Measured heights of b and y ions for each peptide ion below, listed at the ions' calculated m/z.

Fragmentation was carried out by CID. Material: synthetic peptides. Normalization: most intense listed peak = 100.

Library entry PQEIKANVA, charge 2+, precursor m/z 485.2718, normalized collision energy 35
189.123 5.4 y2
226.119 62.2 b2
303.166 1.4 y3
355.161 37.8 b3
374.203 5.4 y4
391.214 8.1 b7^2
436.745 9.5 y8^2
440.748 86.5 b8^2
468.245 94.6 b4
502.298 14.9 y5
596.340 8.1 b5
615.382 32.4 y6
667.377 12.2 b6
744.425 100.0 y7
781.420 8.1 b7
872.484 10.8 y8
880.489 2.7 b8

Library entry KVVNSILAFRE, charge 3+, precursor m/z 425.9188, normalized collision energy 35
148.060 1.0 y1
226.119 1.0 y3^2
261.637 14.0 y4^2
264.661 6.0 b5^2
304.162 3.0 y2
318.179 64.0 y5^2
321.203 61.0 b6^2
327.239 2.0 b3
374.721 2.0 y6^2
377.745 51.0 b7^2
413.263 41.0 b8^2
451.230 42.0 y3
486.797 2.0 b9^2
522.267 67.0 y4
528.314 37.0 b5
564.848 13.0 b10^2
635.351 100.0 y5
641.398 50.0 b6
754.482 9.0 b7

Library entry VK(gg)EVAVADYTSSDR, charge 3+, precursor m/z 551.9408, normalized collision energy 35
175.119 4.0 y1
189.093 2.0 y3^2
283.132 4.0 y5^2
285.666 4.0 b4^2
290.146 5.0 y2
321.184 1.0 b5^2
342.214 6.0 b2
364.664 9.0 y6^2
370.719 37.0 b6^2
377.178 35.0 y3
406.237 20.0 b7^2
422.178 9.0 y7^2
457.696 25.0 y8^2
463.751 36.0 b8^2
464.210 87.0 y4
471.256 10.0 b3
507.230 15.0 y9^2
542.749 100.0 y10^2
545.282 61.0 b9^2
565.258 75.0 y5
570.325 3.0 b4
592.283 9.0 y11^2
595.806 76.0 b10^2
639.322 37.0 b11^2
641.362 35.0 b5
656.804 7.0 y12^2
682.838 12.0 b12^2
728.321 20.0 y6
740.430 67.0 b6
777.873 2.0 y13^2
811.467 12.0 b7
843.348 15.0 y7
914.385 8.0 y8
926.494 20.0 b8

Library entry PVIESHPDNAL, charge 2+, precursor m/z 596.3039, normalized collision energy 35
197.128 15.0 b2
310.213 6.0 b3
438.217 1.0 b8^2
439.255 8.0 b4
441.701 5.0 y8^2
495.238 16.0 b9^2
498.243 1.0 y9^2
526.287 2.0 b5
529.262 29.0 y5
530.757 100.0 b10^2
547.777 1.0 y10^2
663.346 28.0 b6
666.321 3.0 y6
753.353 12.0 y7
875.426 5.0 b8
882.395 16.0 y8
989.469 3.0 b9
995.479 50.0 y9
1060.506 5.0 b10
1094.548 3.0 y10

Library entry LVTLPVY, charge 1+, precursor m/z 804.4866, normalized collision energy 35
281.150 2.0 y2
314.207 4.0 b3
378.202 100.0 y3
427.292 8.0 b4
491.286 9.0 y4
524.344 4.0 b5
592.334 7.0 y5
623.413 20.0 b6

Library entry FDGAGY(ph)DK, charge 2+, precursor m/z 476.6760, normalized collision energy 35
147.113 2.0 y1
262.140 4.0 y2
263.103 43.0 b2
320.124 12.0 b3
345.628 22.0 y6^2
391.161 23.0 b4
403.142 1.0 y7^2
448.183 2.0 b5
505.169 7.0 y3
562.191 80.0 y4
633.228 10.0 y5
690.249 100.0 y6
691.212 19.0 b6
805.276 13.0 y7
806.239 8.0 b7

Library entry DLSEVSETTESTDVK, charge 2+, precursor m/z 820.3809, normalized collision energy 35
246.181 2.0 y2
316.150 6.0 b3
361.208 6.0 y3
445.193 9.0 b4
462.256 12.0 y4
544.261 29.0 b5
549.288 32.0 y5
631.293 8.0 b6
662.809 2.0 y12^2
678.330 23.0 y6
706.325 17.0 y13^2
760.336 13.0 b7
762.867 1.0 y14^2
779.378 30.0 y7
861.384 14.0 b8
880.426 42.0 y8
962.431 6.0 b9
1009.468 23.0 y9
1091.474 13.0 b10
1096.500 100.0 y10
1178.506 11.0 b11
1195.569 30.0 y11
1279.554 3.0 b12
1324.611 5.0 y12
1394.581 6.0 b13
1411.643 5.0 y13
1493.649 14.0 b14

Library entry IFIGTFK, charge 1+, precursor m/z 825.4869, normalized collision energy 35
261.160 11.0 b2
294.181 13.0 y2
374.244 8.0 b3
395.229 17.0 y3
431.265 3.0 b4
452.250 50.0 y4
532.313 8.0 b5
565.334 100.0 y5
679.381 17.0 b6
712.403 21.0 y6

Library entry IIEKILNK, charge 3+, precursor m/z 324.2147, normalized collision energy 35
227.175 14.0 b2
242.660 2.0 b4^2
244.166 3.0 y4^2
261.156 2.0 y2
299.202 1.0 b5^2
308.213 3.0 y5^2
356.218 1.0 b3
372.734 81.0 y6^2
374.240 5.0 y3
429.276 100.0 y7^2
484.313 1.0 b4
487.324 3.0 y4
615.419 1.0 y5

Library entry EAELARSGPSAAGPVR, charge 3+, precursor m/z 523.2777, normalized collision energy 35
186.124 2.0 y3^2
201.087 4.1 b2
250.153 4.1 y5^2
285.672 4.1 y6^2
330.130 6.1 b3
371.240 26.5 y3
377.714 24.5 y8^2
379.196 4.1 b7^2
406.225 10.2 y9^2
407.706 4.1 b8^2
428.262 100.0 y4
443.214 4.1 b4
449.741 12.2 y10^2
499.299 73.5 y5
514.251 55.1 b5
527.791 10.2 y11^2
535.267 6.1 b11^2
563.310 87.7 y12^2
570.336 28.6 y6
599.297 6.1 b13^2
619.852 20.4 y13^2
657.368 10.2 y7
670.352 2.0 b6
684.373 38.8 y14^2
697.357 10.2 b15^2
719.892 4.1 y15^2
754.421 6.1 y8
814.405 2.0 b8
898.474 2.0 y10

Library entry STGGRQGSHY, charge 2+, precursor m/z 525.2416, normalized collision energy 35
189.087 3.0 b2
319.140 20.0 y2
402.691 13.0 y7^2
406.172 2.0 y3
431.202 41.0 y8^2
434.705 100.0 b9^2
459.231 6.0 b5
463.194 5.0 y4
481.726 10.0 y9^2
587.290 8.0 b6
591.252 2.0 y5
644.311 10.0 b7
731.343 26.0 b8
804.375 2.0 y7
861.396 14.0 y8
868.402 8.0 b9

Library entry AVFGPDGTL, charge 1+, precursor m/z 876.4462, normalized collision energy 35
375.203 1.0 b4
502.251 24.0 y5
559.272 54.0 y6
587.282 8.0 b6
644.304 9.0 b7
706.341 100.0 y7
745.352 32.0 b8

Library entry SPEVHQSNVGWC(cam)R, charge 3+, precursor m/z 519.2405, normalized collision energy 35
175.119 2.0 y1
185.092 4.0 b2
261.118 2.0 y3^2
289.629 4.0 y4^2
314.135 3.0 b3
335.150 10.0 y2
339.163 9.0 y5^2
339.664 1.0 b6^2
383.180 4.0 b7^2
396.185 3.0 y6^2
413.203 2.0 b4
439.701 2.0 y7^2
440.201 18.0 b8^2
489.736 48.0 b9^2
503.730 6.0 y8^2
521.229 1.0 y3
550.262 4.0 b5
572.259 6.0 y9^2
578.250 100.0 y4
611.286 2.0 b11^2
621.793 11.0 y10^2
677.319 31.0 y5
678.321 9.0 b6
686.315 25.0 y11^2
691.301 1.0 b12^2
734.841 7.0 y12^2
765.353 3.0 b7
791.362 6.0 y6
878.394 2.0 y7
879.396 10.0 b8
978.464 3.0 b9

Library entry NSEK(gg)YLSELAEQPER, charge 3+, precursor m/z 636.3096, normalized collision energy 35
201.111 4.0 y3^2
202.082 3.0 b2
265.140 2.0 y4^2
304.162 2.0 y2
329.661 6.0 y5^2
331.125 5.0 b3
365.180 6.0 y6^2
401.214 91.0 y3
421.722 8.0 y7^2
425.209 3.0 b6^2
468.725 3.0 b7^2
486.243 6.0 y8^2
529.273 48.0 y4
533.246 12.0 b8^2
573.263 9.0 b4
586.301 5.0 y10^2
589.788 42.0 b9^2
625.307 35.0 b10^2
658.315 80.0 y5
667.833 8.0 y11^2
689.828 56.0 b11^2
729.353 67.0 y6
736.326 11.0 b5
753.857 100.0 b12^2
788.902 21.0 y12^2
802.384 3.0 b13^2
842.437 12.0 y7
849.410 19.0 b6
853.423 22.0 y13^2
866.905 11.0 b14^2
896.939 4.0 y14^2
936.442 7.0 b7
971.479 2.0 y8
1058.511 2.0 y9
1065.485 14.0 b8
1178.569 7.0 b9
1249.606 6.0 b10
1378.649 2.0 b11